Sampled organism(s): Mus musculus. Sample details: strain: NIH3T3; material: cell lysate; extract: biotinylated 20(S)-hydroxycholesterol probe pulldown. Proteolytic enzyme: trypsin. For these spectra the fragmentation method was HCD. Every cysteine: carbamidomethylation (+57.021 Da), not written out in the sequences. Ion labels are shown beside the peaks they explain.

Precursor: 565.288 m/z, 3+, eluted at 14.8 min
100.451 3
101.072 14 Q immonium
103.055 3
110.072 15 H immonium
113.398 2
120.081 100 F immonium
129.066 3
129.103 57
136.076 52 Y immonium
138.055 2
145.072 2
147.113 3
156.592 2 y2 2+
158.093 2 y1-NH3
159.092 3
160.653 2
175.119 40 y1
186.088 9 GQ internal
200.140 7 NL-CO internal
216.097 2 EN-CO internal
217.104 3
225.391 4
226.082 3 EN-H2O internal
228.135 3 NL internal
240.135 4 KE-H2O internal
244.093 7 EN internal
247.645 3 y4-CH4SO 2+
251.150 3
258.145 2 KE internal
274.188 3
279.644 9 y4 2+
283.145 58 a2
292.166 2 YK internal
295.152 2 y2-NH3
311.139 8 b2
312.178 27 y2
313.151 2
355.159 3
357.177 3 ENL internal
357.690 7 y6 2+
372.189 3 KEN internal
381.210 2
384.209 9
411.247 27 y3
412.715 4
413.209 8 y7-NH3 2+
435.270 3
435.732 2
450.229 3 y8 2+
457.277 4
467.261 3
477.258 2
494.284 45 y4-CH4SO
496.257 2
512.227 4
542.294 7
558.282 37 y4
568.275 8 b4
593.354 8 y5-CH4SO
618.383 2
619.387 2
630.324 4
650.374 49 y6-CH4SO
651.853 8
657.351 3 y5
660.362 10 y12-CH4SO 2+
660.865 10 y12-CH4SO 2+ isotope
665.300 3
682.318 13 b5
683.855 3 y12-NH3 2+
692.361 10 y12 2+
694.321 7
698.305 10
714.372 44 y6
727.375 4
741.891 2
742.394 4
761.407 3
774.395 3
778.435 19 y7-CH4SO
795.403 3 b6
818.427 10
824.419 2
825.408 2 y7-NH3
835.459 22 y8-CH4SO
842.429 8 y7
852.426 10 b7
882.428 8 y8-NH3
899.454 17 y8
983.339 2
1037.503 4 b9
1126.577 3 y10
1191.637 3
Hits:
1. FYKENLGQGVM[Oxidation]VHR: 0.99
Mods: oxidation on M11
Chemical formula: C75H116N22O21S
Theoretical neutral mass: 1692.8406 Da
Matched intensity: 78%
Bond coverage: 11 of 13
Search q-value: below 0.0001